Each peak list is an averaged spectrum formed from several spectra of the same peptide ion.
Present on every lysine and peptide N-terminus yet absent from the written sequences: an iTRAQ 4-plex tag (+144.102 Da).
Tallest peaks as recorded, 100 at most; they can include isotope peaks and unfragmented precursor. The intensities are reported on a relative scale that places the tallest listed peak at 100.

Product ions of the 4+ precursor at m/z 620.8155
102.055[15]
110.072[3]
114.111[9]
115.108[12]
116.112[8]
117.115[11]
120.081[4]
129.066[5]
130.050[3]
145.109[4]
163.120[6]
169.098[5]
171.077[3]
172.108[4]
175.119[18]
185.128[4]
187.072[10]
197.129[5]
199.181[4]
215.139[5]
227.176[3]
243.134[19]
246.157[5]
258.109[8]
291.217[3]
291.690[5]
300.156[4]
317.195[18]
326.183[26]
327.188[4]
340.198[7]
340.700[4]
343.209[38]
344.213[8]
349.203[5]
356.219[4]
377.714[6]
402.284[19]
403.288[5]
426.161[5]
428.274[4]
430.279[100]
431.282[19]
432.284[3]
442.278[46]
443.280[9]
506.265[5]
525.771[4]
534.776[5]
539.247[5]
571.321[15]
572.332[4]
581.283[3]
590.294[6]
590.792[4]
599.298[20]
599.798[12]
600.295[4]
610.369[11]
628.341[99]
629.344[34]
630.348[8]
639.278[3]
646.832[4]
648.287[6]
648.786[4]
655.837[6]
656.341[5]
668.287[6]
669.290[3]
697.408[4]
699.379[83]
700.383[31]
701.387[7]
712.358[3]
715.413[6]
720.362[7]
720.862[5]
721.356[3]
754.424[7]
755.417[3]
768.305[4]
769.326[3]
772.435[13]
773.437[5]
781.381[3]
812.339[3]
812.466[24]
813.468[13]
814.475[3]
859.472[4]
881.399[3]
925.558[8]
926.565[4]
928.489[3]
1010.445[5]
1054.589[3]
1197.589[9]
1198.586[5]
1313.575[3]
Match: TALPTSGSS[Phospho]TGELELLAGEVPAR
Estimated probability: 80%
Close rivals: TALPTSGSST[Phospho]GELELLAGEVPAR - 10%; TALPTSGS[Phospho]STGELELLAGEVPAR - 10%
Fragment ions (best match):
102.055: immonium E
114.111: tag reporter
115.108: tag reporter
116.112: tag reporter
117.115: tag reporter
129.066: int(AG)
145.109: cleaved tag
169.098: int(PA)
172.108: y3²⁺
175.119: y1
185.128: int(AL)
187.072: int(GE)
197.129: int(VP)
199.181: int(LL-CO)
215.139: int(EL-CO)
227.176: int(LL)
243.134: int(EL)
246.157: b1
258.109: int(AGE)
300.156: int(GEL)
317.195: b2
326.183: y3-NH3
327.188: y3-NH3 13C
343.209: y3
344.213: y3 13C
356.219: int(LEL)
402.284: a3
403.288: a3 13C
430.279: b3
431.282: b3 13C
432.284: b3 13C2
442.278: y4
443.280: y4 13C
571.321: y5
572.332: y5 13C
610.369: b5-H2O
628.341: y6
629.344: y6 13C
630.348: y6 13C2
697.408: b6-H2O
699.379: y7
700.383: y7 13C
701.387: y7 13C2
715.413: b6
754.424: b7-H2O
755.417: b7-H2O 13C
772.435: b7
773.437: b7 13C
812.466: y8
813.468: y8 13C
814.475: y8 13C2
859.472: b8
928.489: b9-H3PO4
1054.589: y10
1313.575: b12

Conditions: Sample origin: Mus musculus. The data were collected using HCD fragmentation.